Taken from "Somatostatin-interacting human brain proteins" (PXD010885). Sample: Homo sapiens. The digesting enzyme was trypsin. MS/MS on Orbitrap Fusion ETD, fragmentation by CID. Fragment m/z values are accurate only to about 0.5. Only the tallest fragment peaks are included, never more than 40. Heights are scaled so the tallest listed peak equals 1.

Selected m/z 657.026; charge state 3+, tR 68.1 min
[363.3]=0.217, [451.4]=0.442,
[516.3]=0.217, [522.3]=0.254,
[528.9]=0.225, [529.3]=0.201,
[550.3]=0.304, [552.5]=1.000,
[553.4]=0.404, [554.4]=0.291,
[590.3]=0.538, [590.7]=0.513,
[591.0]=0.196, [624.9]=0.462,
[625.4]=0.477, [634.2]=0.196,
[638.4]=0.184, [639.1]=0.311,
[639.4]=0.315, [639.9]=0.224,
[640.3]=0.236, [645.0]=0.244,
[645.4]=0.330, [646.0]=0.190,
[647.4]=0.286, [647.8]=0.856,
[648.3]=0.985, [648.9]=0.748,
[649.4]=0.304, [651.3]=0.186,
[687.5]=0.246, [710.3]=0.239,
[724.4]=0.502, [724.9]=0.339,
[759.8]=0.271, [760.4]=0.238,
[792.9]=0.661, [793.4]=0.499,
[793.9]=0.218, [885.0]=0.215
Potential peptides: {"TVAIHSDVDASSVHVK[+304.2054]": "99%"}
Formula: C78[13C]7H141N24[15N]O28
Explained intensity: 29%
Cleavages seen: 7 of 15
Protein: Propionyl-CoA carboxylase alpha chain, mitochondrial (PCCA, P05165)
Taxon: Homo sapiens
Measured neutral mass: 1968.056 Da
Peak labels: 451.4 (y_1), 550.3 (y_2), 687.5 (y_3), 516.3 (y_7^2+), 792.9 (y_12^2+), 529.3 (y_12^3+), 885.0 (y_14^2+), 590.7 (y_14^3+), 522.3 (b_5), 710.3 (b_14^2+), 759.8 (b_15^2+), 724.4 (b_7 or y_11^2+), 651.3 (parent-18^3+)